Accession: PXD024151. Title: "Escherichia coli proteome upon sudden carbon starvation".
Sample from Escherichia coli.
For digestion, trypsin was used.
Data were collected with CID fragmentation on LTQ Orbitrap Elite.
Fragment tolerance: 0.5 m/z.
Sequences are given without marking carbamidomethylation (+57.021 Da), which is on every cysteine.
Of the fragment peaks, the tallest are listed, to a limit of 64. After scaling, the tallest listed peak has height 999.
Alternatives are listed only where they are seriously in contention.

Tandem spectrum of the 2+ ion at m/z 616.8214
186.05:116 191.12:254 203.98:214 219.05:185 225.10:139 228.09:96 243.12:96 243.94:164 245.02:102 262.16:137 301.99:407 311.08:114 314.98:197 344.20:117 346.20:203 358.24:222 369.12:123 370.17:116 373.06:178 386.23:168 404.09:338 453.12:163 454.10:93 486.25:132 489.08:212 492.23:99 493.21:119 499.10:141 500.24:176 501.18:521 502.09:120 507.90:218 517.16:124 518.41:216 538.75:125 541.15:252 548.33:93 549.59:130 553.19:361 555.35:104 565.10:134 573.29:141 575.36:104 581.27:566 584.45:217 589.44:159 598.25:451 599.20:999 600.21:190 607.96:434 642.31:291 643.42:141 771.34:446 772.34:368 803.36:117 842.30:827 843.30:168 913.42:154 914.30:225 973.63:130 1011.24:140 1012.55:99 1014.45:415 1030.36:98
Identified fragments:
ion	m/z
y2 +GK	203.98
y4 +SI	404.09
y5 +H	541.15
y6 +T	642.31
y7 +E	771.34
y8 +A	842.30
y9 +A	913.42
y10 +T	1014.45
y11++ +F	581.27
b2 +AF	219.05
y2-H2O	186.05
b3-H2O	301.99
b4-H2O	373.06
precursor-H2O++	607.96
y6 13C	643.42
y8 13C	843.30
Proposed sequence: AFTAAETHSIGK
Confidence: 99%
Modifications: none | Chemical formula: C54H85N15O18 | Precursor error: +6.9 ppm | Backbone bonds with an ion: 9 of 11 | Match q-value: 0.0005 | From protein: UPF0718 protein YraQ (yraQ, P45468) | Residues: 41-52 | Precursor neutral mass: 1231.628 Da